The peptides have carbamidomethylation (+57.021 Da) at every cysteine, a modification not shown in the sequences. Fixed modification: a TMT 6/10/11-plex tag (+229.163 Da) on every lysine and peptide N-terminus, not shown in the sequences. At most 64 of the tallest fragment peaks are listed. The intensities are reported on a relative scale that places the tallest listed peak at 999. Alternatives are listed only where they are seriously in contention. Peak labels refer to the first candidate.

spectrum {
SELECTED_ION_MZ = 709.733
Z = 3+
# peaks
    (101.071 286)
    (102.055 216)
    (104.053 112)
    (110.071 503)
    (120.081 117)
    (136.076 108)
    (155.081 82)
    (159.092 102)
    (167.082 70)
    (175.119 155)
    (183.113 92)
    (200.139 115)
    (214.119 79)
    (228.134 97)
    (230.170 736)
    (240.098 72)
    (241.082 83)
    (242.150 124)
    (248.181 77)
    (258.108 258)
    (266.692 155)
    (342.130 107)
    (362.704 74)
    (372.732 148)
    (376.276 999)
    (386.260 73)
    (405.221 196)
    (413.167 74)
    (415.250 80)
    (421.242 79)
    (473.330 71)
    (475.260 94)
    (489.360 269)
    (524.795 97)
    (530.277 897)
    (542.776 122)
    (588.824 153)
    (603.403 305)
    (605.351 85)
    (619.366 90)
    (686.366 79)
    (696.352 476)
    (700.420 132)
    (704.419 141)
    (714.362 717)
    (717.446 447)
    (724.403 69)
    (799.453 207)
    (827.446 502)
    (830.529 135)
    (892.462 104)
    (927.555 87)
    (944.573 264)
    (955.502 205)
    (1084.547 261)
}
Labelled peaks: y1 376.276, y2 489.360, y3 603.403, y4 717.446, y5 830.529, y6 944.573, y12++ 799.453, b2 415.250, b3 530.277, b5 714.362, b6 827.446, b7 955.502, b8 1084.547, y4-NH3 700.420, y6-NH3 927.555, b5-H2O 696.352, a5 686.366, NL-CO internal 200.139, VN internal 214.119, NL internal 228.134, QE-H2O internal 240.098, LQ internal 242.150, QE internal 258.108, Q immonium 101.071, E immonium 102.055, cleaved tag 230.170
Best match: ANDPSLQEVNLNNIK [0.99]
Modifications: only the fixed ones
Molecular formula: C86[13C]8H157N23[15N]2O30
Species: Rattus norvegicus
Neutral mass: 2126.177 Da

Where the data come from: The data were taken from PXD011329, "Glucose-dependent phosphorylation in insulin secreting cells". Source species: Rattus norvegicus. Sample details: strain: INS-1E; material: cell lysate; medium: Krebs-Ringer bicarbonate HEPES buffer; extract: TiO2 phosphopeptide-enriched; multiplexed conditions: high glucose 16.7 mM and low glucose 2.5 mM at 5, 30 and 60 min. Peptides were generated by digestion with trypsin. The spectra were recorded on LTQ Orbitrap Elite.